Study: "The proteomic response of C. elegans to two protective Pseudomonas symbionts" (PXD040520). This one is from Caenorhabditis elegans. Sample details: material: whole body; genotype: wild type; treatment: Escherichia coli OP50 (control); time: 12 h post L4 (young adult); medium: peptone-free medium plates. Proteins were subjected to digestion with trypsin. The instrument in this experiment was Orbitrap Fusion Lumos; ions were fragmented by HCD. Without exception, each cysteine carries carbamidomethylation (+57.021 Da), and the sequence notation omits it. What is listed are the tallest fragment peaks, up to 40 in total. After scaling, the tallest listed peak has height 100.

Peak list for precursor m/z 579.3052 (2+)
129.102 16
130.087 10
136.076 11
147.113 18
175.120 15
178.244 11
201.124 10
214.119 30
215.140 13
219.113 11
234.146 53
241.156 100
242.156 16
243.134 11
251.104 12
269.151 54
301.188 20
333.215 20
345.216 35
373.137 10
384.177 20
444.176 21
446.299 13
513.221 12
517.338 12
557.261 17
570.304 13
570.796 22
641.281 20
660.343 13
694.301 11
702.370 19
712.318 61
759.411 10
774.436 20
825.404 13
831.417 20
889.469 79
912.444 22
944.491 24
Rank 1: VNLEDIEPTK
Posterior probability: 99%
Calculated mass: 1156.5976 Da
Precursor mass error: -1.5 ppm
Matched intensity: 23%
From protein: Protein kinase domain-containing protein (kin-36, A0A1I6CMA1)
Location: 362-371
Observed mass: 1156.596 Da
Order not fixed by the main ion series: V1-N2, D5-E7, P8-T9
What each peak is: y3 = 345.216, b2 = 214.119, y8 = 944.491, p-NH3 2+ = 570.796, y7 = 831.417, y6 = 702.370, y1 = 147.113, y1-H2O = 129.102, p-H2O 2+ = 570.304, y1-NH3 = 130.087